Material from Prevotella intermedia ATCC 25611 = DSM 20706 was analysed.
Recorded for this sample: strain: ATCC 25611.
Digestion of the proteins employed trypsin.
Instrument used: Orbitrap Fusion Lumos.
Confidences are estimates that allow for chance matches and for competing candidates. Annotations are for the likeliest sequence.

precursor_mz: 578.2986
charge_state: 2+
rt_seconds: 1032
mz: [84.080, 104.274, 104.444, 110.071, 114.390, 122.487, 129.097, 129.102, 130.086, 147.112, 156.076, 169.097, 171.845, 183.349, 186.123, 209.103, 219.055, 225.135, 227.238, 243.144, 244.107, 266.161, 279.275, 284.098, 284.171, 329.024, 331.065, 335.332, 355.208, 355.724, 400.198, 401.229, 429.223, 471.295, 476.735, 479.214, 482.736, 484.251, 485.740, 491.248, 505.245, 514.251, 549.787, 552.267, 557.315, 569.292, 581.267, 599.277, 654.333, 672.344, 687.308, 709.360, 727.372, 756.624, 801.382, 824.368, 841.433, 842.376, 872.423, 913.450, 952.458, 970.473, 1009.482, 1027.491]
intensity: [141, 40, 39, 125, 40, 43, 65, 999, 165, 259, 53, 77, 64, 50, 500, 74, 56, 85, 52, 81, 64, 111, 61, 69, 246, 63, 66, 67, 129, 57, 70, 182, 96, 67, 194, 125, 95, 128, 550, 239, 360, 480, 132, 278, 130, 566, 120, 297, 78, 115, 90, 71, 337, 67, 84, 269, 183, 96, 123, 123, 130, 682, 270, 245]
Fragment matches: 129.102 (y1-H2O+), 970.473 (y8+), 569.292 (prec-H2O++), 485.740 (y8++), 186.123 (b2+), 505.245 (b9++), 727.372 (y6+), 599.277 (y5+), 1009.482 (b9+), 147.112 (y1+), 284.171 (y2+), 476.735 (y8-H2O++), 401.229 (a4+), 130.086 (y1-NH3+), 84.080 (imm K-NH3), 549.787 (y9++), 952.458 (y8-H2O+), 557.315 (b5+), 355.208 (y3+), 484.251 (y4+), 110.071 (imm H), 872.423 (b8+), 913.450 (y7+), 581.267 (y5-H2O+), 672.344 (b6+), 266.161 (y2-H2O+), 429.223 (b4+), 225.135 (b3-H2O+), 801.382 (b7+), 243.144 (b3+), 654.333 (b6-H2O+), 169.097 (b2-NH3+), 209.103 (AH internal), 709.360 (y6-H2O+), 244.107 (GW internal)
Rank 1: GKGWKDEAHK
Posterior probability: 0.99
Monoisotopic mass: 1154.5833 Da | Matched intensity: 71% | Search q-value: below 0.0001 | Measured neutral mass: 1154.583 Da